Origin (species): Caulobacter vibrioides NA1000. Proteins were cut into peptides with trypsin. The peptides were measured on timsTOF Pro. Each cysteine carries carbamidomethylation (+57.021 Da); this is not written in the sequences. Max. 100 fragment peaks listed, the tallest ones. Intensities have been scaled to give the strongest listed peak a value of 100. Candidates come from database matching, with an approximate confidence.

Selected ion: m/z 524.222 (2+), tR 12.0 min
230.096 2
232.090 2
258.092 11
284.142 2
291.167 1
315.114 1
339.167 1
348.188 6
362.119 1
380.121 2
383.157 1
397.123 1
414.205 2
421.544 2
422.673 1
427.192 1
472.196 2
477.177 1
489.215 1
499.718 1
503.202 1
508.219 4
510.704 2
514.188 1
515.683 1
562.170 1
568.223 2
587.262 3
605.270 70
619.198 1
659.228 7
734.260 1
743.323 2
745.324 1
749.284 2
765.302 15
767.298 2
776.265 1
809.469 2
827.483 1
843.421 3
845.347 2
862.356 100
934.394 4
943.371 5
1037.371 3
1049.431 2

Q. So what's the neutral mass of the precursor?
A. By the relation M = (m/z − 1.00728) × 2, M is 1046.429 Da.

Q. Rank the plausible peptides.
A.
#1 NAPCPCGSGK | firm

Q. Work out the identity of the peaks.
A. y8 862.356, y6 605.270, y7 765.302, internal PC 258.092, internal PCPCGS 659.228, y4 348.188, y5 508.219, y6-18 587.262, internal PC-28 230.096, y8-18^2 422.673, internal PCG 315.114, y3 291.167, y7^2 383.157

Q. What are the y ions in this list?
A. y3, y4, y5, y6, y7 and y8.

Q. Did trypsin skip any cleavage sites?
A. Zero.